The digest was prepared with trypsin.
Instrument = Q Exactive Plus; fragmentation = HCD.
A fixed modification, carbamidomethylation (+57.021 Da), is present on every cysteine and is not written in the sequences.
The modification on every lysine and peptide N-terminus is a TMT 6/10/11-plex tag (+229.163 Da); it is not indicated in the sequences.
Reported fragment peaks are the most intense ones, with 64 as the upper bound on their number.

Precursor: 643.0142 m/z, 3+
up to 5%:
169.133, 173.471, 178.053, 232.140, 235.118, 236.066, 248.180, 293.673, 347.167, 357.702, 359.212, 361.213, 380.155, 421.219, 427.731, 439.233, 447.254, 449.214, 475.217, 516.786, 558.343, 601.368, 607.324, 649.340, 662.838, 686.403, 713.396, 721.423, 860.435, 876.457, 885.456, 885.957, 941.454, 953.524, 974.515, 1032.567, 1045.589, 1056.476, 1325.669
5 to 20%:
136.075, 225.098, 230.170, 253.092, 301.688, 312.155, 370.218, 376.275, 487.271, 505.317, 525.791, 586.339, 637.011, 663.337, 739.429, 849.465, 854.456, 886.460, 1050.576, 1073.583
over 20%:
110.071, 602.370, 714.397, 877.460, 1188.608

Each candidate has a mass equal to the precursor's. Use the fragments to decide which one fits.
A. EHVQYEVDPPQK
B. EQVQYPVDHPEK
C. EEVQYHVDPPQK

Candidate B, EQVQYPVDHPEK.

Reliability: secure
Explained peaks: 110.071 imm(H); 136.075 imm(Y); 225.098 internal DH-CO; 230.170 tag ion; 235.118 internal HP; 253.092 internal DH; 301.688 y3 2+; 312.155 internal PVD; 359.212 b1; 361.213 y4-H2O 2+; 370.218 y4 2+; 376.275 y1; 427.731 y5 2+; 449.214 internal PVDH; 475.217 internal YPVD; 487.271 b2; 505.317 y2; 516.786 y7-H2O 2+; 525.791 y7 2+; 558.343 a3; 586.339 b3; 602.370 y3; 607.324 y8 2+; 637.011 parent-H2O 3+; 662.838 y9-NH3 2+; 663.337 b9 2+; 686.403 a4; 714.397 b4; 721.423 y4-H2O; 739.429 y4; 849.465 a5; 854.456 y5; 860.435 b5-NH3; 877.460 b5; 953.524 y6; 974.515 b6; 1032.567 y7-H2O; 1045.589 a7; 1050.576 y7; 1073.583 b7; 1188.608 b8; 1325.669 b9